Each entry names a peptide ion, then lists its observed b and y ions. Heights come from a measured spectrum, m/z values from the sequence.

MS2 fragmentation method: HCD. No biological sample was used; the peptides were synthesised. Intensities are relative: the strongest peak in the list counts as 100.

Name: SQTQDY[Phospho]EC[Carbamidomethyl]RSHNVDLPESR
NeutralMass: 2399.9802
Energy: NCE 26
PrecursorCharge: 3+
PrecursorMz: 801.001
masses: [216.098,262.151,317.146,488.246,601.330,655.334,716.357,735.349,736.767,793.788,799.871,815.426,843.322,900.836,921.385,929.469,957.378,978.899,1042.928,1070.426,1093.452]
heights: [36.01,31.01,6.00,13.00,27.00,5.00,12.00,14.00,16.00,14.00,6.00,8.00,16.00,33.01,26.00,13.00,13.00,41.99,16.00,36.01,100.00]
ann: ["b2","y2","b3","y4","y5","y11²⁺","y6","y12²⁺","b11²⁺","b12²⁺","y13²⁺","y7","b13²⁺","b14²⁺","y14²⁺","y8","b15²⁺","y15²⁺","y16²⁺","b17²⁺","y17²⁺"]

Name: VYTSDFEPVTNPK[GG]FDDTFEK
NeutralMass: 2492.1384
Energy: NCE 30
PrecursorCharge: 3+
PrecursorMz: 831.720
masses: [147.113,263.139,276.155,364.187,423.224,524.271,566.246,572.269,620.796,639.298,677.817,713.314,728.341,754.325,777.875,826.402,842.357,890.923,901.394,939.409,964.457,1021.971,1038.478,1065.487,1116.011,1143.532,1240.584,1354.627,1455.675,1554.743,1651.796,1780.839]
heights: [10.00,62.99,10.00,14.00,4.00,17.00,3.00,2.00,100.00,14.00,11.00,2.00,9.00,18.01,2.00,79.00,5.00,5.00,34.01,1.00,3.00,2.00,1.00,4.00,5.00,6.00,56.01,16.00,18.01,2.00,23.00,1.00]
ann: ["y1","b2","y2","b3","y3","y4","b5","y8²⁺","y9²⁺","y5","y10²⁺","b6","y11²⁺","y6","y12²⁺","y13²⁺","b7","y14²⁺","y7","b8","y15²⁺","y16²⁺","b9","y17²⁺","y18²⁺","y8","y9","y10","y11","y12","y13","y14"]

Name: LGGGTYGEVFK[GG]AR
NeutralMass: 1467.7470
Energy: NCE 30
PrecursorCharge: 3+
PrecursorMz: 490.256
masses: [171.113,175.119,228.134,246.156,285.156,318.185,367.719,386.203,460.751,488.294,542.283,549.267,592.807,606.288,612.306,621.317,635.362,647.825,649.828,678.339,734.431,735.331,834.399,863.473,920.495,1083.558]
heights: [10.00,9.00,4.00,18.99,1.00,15.00,5.00,4.00,1.00,37.99,5.00,2.00,3.00,3.00,2.00,5.00,100.00,1.00,3.00,7.00,37.99,7.00,2.00,13.00,43.99,12.00]
ann: ["b2","y1","b3","y2","b4","y4²⁺","y5²⁺","b5","y7²⁺","y3","y8²⁺","b6","y9²⁺","b7","b11²⁺","y10²⁺","y4","b12²⁺","y11²⁺","y12²⁺","y5","b8","b9","y6","y7","y8"]

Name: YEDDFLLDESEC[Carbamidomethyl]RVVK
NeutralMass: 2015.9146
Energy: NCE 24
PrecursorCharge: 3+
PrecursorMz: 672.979
masses: [147.113,293.113,408.140,503.753,523.167,561.266,617.808,674.350,747.885,805.398,862.912,927.433]
heights: [2.00,22.00,3.00,2.00,2.00,3.00,7.00,10.00,10.00,11.00,100.00,29.00]
ann: ["y1","b2","b3","y8²⁺","b4","y9²⁺","y10²⁺","y11²⁺","y12²⁺","y13²⁺","y14²⁺","y15²⁺"]

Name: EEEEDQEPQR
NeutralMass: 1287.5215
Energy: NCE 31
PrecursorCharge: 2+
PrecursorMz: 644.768
masses: [175.119,259.092,303.178,388.135,400.230,529.273,657.331,772.358,901.401,1030.444]
heights: [16.00,27.00,3.00,2.00,100.00,31.01,24.00,42.99,32.01,33.01]
ann: ["y1","b2","y2","b3","y3","y4","y5","y6","y7","y8"]

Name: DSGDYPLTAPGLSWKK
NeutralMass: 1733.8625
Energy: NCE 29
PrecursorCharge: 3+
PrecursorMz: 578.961
masses: [147.113,203.066,260.088,275.208,375.115,408.242,443.761,461.287,494.285,538.178,548.319,550.827,599.353,635.231,661.403,680.885,738.398,748.315,766.909,810.425,815.477,849.362,886.515,987.562,1100.646,1197.699]
heights: [7.00,35.01,9.00,3.00,18.99,39.99,7.00,2.00,5.00,10.00,6.00,6.00,100.00,3.00,2.00,34.01,7.00,2.00,35.01,2.00,54.00,1.00,15.00,24.00,7.00,6.00]
ann: ["y1","b2","b3","y2","b4","y7²⁺","y8²⁺","y3","y9²⁺","b5","y4","y10²⁺","y11²⁺","b6","y5","y12²⁺","y13²⁺","b7","y14²⁺","y15²⁺","y7","b8","y8","y9","y10","y11"]